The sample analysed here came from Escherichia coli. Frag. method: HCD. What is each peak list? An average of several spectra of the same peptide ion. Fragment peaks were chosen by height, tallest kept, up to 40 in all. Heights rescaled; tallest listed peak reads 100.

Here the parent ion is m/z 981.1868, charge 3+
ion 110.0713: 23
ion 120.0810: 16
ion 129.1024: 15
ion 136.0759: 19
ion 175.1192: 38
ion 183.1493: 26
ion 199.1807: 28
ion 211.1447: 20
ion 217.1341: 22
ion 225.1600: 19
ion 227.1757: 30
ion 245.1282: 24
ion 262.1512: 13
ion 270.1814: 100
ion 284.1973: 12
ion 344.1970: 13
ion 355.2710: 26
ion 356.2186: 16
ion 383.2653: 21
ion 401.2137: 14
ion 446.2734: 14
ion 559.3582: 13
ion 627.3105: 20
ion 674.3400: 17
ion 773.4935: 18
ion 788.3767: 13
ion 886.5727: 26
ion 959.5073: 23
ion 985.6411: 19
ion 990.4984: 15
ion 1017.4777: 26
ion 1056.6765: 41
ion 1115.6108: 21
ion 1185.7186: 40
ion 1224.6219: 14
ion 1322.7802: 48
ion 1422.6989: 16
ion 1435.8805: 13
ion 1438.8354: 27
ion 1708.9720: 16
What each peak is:
110.0713,Imm-H
120.0810,Imm-F
175.1192,y1
674.3400,b5
959.5073,y8
1115.6108,y10
1438.8354,y13
Ranked matches:
1. HLEFFN[+0.9840]TQPFVAAPILGVTLALEEQR [0.60]